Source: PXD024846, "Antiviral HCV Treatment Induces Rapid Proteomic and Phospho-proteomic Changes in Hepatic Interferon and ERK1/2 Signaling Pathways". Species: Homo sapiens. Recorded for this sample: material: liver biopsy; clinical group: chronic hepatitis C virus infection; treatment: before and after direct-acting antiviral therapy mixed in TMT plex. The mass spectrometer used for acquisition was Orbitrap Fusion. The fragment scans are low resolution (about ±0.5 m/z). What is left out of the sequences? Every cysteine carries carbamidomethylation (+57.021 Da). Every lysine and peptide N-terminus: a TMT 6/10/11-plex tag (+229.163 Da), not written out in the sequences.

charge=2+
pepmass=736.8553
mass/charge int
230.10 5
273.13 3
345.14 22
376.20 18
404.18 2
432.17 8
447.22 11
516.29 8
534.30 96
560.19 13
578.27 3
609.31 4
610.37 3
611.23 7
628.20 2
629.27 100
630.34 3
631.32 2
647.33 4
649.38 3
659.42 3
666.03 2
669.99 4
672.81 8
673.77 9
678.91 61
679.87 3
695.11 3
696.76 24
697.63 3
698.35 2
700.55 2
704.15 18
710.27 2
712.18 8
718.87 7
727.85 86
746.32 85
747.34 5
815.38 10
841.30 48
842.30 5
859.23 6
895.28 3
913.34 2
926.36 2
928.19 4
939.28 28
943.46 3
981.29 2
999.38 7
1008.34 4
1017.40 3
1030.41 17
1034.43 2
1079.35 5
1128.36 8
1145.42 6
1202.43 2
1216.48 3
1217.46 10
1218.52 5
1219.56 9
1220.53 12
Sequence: DSQS[+79.9663]PDSAK (very strong, 99%)
PTMs: phosphorylation on S4
Elemental formula: C52[13C]8H100N13[15N]2O25P
Calculated monoisotopic mass: 1471.6961 Da
Explained intensity: 70%
Bond coverage: 8 of 8
Observed mass: 1471.696 Da
Peak annotations:
| m/z | ion |
|---|---|
| 376.20 | y1 |
| 447.22 | y2 |
| 534.30 | y3 |
| 649.38 | y4 |
| 746.32 | y5 |
| 913.34 | y6 |
| 1128.36 | y8 |
| 345.14 | b1 |
| 432.17 | b2 |
| 560.19 | b3 |
| 939.28 | b6 |
| 516.29 | y3-H2O |
| 815.38 | y6-H3PO4 |
| 895.28 | y6-H2O |
| 943.46 | y7-H3PO4 |
| 1030.41 | y8-H3PO4 |
| 629.27 | b4-H3PO4 |
| 710.27 | b4-NH3 |
| 841.30 | b6-H3PO4 |
| 1008.34 | b7-H2O |
| 999.38 | b8-H3PO4 |
| 1079.35 | b8-H2O |
| 404.18 | a2 |
| 727.85 | p-H2O++ |
| 630.34 | b4-H3PO4 M+1 |
| 747.34 | y5 M+1 |
| 842.30 | b6-H3PO4 M+1 |